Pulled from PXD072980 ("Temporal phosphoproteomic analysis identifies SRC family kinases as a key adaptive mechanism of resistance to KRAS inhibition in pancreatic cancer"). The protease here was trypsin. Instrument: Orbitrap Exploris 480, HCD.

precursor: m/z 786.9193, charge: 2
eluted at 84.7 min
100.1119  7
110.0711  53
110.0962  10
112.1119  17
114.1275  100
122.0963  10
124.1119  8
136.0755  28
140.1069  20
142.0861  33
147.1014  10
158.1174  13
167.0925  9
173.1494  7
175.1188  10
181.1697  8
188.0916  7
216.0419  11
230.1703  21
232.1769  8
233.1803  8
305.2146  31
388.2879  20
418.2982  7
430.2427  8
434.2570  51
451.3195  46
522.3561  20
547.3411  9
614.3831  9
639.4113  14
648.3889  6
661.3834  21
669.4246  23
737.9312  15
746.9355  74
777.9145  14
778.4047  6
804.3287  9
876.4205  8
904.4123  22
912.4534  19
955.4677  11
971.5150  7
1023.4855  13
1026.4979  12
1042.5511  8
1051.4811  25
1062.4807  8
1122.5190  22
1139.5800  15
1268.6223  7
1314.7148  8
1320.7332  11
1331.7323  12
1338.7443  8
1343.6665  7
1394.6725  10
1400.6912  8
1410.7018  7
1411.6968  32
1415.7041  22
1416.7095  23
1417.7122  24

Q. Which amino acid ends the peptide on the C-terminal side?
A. Lysine (K).

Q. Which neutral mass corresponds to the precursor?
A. 1571.824 Da [(m/z − 1.00728) × 2].

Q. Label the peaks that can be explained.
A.
- y_1, 451.3195
- y_2, 522.3561
- y_3, 669.4246
- y_4, 912.4534
- y_5, 1026.4979
- y_6, 1139.5800
- b_1, 434.2570
- b_2, 547.3411
- b_3, 661.3834
- b_4, 904.4123
- b_5, 1051.4811
- b_6, 1122.5190
- a_4, 876.4205
- a_5, 1023.4855
- parent-H3PO4++, 737.9312
- parent-H2O++, 777.9145
- parent-NH3++, 778.4047
- Y immonium, 136.0755
- Y(ph) immonium, 216.0419
- tag ion, 305.2146

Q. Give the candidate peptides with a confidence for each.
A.
1. [TMTpro]-ELNY[Phospho]FAK[TMTpro], 99%

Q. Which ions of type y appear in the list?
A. y1, y2, y3, y4, y5 and y6.

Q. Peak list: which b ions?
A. b1, b2, b3, b4, b5 and b6.

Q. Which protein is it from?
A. Phosphoglycerate kinase 1 (PGK1, P00558), residues 193 to 199.

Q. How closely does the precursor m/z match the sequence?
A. The calculated value is m/z 786.9196, and the resulting error is -0.3 ppm.